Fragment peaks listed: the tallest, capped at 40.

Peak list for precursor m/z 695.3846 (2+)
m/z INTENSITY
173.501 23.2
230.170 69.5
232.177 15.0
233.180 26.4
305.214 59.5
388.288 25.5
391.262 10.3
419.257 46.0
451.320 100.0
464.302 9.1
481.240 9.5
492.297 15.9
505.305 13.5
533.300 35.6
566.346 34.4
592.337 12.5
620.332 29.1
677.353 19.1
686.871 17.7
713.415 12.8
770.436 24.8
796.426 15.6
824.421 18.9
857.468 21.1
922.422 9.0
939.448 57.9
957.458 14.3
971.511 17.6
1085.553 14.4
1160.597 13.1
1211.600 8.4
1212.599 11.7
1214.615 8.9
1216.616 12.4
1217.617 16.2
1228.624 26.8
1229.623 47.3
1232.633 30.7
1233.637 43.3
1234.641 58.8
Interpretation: [TMTpro]-NNSGFDK[TMTpro], almost certain
Molecular formula: C48[13C]14H98N12[15N]4O19
Theoretical neutral mass: 1388.7545 Da
Cleavages seen: 6 of 6
Observed mass: 1388.755 Da
Order not shown by the fragments: none
Peak assignments:
mz,ion
451.320,y1
566.346,y2
713.415,y3
770.436,y4
857.468,y5
971.511,y6
419.257,b1
533.300,b2
620.332,b3
677.353,b4
824.421,b5
939.448,b6
922.422,b6-NH3
391.262,a1
505.305,a2
592.337,a3
796.426,a5
686.871,prec-NH3(2+)
305.214,cleaved tag

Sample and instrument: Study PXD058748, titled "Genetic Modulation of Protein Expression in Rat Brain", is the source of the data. The origin of the sample is Rattus norvegicus. Experimental condition: material: whole brain. Protease for the digest: trypsin. Spectra were acquired by HCD fragmentation; the instrument was Orbitrap Fusion.